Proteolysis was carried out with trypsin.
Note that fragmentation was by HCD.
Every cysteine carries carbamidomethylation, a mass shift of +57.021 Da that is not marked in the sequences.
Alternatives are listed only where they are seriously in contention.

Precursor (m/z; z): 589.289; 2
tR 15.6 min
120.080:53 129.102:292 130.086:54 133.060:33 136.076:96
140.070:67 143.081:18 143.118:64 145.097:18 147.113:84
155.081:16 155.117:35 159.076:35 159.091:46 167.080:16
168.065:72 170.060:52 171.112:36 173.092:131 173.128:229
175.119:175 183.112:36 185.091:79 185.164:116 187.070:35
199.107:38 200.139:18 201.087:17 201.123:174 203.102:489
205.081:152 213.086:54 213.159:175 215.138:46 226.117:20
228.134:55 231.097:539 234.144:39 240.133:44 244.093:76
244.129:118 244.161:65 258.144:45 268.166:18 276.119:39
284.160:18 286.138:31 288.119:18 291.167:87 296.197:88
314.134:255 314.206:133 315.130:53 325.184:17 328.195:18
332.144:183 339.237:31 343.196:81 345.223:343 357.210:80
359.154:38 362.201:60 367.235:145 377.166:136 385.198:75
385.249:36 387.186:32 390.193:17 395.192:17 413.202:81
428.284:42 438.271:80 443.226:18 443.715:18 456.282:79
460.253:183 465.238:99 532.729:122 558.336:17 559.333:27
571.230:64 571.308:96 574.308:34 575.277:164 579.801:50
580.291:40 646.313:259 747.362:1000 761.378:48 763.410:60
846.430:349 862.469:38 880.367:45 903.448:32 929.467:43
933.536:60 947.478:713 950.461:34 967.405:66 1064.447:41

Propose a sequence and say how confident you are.
TETVTADN(deam)GIR
Certainty: confident, 99%

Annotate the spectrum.
m/z 175.119: y1
m/z 345.223: y3
m/z 460.253: y4
m/z 575.277: y5
m/z 646.313: y6
m/z 747.362: y7
m/z 846.430: y8
m/z 947.478: y9
m/z 231.097: b2
m/z 332.144: b3
m/z 328.195: y3-NH3
m/z 443.226: y4-NH3
m/z 929.467: y9-H2O
m/z 465.238: y9-H2O++
m/z 213.086: b2-H2O
m/z 314.134: b3-H2O
m/z 413.202: b4-H2O
m/z 203.102: a2
m/z 143.118: int(GI-CO)
m/z 145.097: int(TA-CO)
m/z 155.081: int(TA-H2O)
m/z 159.076: int(AD-CO)
m/z 171.112: int(GI)
m/z 173.092: int(TA)
m/z 173.128: int(TV-CO)
m/z 183.112: int(TV-H2O)
m/z 187.070: int(AD)
m/z 201.123: int(TV)
m/z 286.138: int(N(deam)GI)
m/z 288.119: int(TAD)
m/z 387.186: int(VTAD)

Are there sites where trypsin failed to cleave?
No missed sites.

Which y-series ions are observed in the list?
y1, y3, y4, y5, y6, y7, y8 and y9.

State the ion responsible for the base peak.
m/z 747.362 corresponds to y7, i.e. the last 7 residues (TADNGIR), charge 1+.